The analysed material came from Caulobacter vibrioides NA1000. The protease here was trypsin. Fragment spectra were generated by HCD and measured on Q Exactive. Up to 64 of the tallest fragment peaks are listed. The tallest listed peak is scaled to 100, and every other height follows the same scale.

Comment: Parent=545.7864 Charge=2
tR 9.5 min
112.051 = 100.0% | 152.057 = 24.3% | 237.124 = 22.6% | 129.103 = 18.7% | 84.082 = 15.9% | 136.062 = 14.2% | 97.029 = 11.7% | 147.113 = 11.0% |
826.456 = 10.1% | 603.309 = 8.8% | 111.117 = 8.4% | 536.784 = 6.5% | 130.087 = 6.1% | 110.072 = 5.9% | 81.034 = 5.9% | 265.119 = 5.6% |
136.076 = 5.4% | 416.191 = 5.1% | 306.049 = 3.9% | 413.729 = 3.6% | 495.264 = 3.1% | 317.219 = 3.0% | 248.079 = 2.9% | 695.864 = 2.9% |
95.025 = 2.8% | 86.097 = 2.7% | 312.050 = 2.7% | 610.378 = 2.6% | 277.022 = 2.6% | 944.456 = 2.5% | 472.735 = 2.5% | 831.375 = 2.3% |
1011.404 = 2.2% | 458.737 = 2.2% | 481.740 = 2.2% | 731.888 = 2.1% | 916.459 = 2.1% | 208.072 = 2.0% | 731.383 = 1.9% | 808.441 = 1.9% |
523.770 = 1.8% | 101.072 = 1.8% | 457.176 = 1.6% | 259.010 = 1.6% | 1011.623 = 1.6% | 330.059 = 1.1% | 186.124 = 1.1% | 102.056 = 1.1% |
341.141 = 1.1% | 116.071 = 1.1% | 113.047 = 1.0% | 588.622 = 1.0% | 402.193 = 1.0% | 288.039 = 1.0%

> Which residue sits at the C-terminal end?
Lysine [K].

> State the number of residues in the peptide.
The peptide has 9 residues.

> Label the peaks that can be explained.
147.113  y1
317.219  y3
610.378  y5
826.456  y7
413.729  y7^2+
495.264  y8^2+
265.119  b2
831.375  b7
416.191  b7^2+
944.456  b8
472.735  b8^2+
129.103  y1-H2O
130.087  y1-NH3
808.441  y7-H2O
237.124  a2
536.784  precursor-H2O^2+
84.082  immonium K-NH3
86.097  immonium L/I
110.072  immonium H
136.076  immonium Y

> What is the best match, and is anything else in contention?
TYTDRHGLK
Match confidence: 99%
Could also be: none found

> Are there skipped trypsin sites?
The enzyme failed to cut after R5, giving a count of 1.

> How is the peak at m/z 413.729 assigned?
The ion observed at m/z 413.729 is y7^2+. It represents the last 7 residues (TDRHGLK), charge 2+.

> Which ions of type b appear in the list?
b2, b7 and b8.